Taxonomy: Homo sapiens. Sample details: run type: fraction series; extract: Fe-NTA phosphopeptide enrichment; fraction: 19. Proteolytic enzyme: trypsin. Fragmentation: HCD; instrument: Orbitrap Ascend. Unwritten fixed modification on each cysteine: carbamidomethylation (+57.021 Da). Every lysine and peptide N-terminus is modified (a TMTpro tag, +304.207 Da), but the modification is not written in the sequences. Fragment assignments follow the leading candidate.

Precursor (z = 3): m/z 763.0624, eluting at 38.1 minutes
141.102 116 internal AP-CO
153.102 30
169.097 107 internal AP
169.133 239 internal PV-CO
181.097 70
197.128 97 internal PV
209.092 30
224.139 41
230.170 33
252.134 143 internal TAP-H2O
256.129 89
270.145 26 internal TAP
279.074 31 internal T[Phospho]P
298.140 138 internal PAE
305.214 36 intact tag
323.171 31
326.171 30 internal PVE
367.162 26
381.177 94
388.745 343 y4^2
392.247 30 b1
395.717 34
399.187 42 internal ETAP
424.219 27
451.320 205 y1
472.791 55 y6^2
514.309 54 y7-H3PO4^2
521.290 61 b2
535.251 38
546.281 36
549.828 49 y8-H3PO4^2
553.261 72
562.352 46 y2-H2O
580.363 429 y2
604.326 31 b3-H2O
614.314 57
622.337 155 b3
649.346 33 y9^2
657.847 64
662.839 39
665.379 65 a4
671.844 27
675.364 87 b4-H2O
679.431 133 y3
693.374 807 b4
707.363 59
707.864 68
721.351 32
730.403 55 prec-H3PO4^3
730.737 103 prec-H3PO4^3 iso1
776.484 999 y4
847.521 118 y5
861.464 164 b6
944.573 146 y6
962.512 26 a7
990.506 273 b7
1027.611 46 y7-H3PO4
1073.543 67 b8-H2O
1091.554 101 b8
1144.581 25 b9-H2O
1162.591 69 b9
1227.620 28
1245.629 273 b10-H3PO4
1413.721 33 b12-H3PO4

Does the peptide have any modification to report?
Yes, as follows: phosphorylation on T10.

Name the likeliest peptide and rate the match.
- SETAPAETAT[Phospho]PAPVEK | almost certain

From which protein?
Histone H1.5 (H1-5, P16401), residues 2 to 17.

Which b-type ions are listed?
b1, b2, b3, b4, b6, b7, b8 and b9.

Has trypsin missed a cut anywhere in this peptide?
It has none.

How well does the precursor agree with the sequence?
A theoretical m/z of 763.0620 puts the error at +0.5 ppm.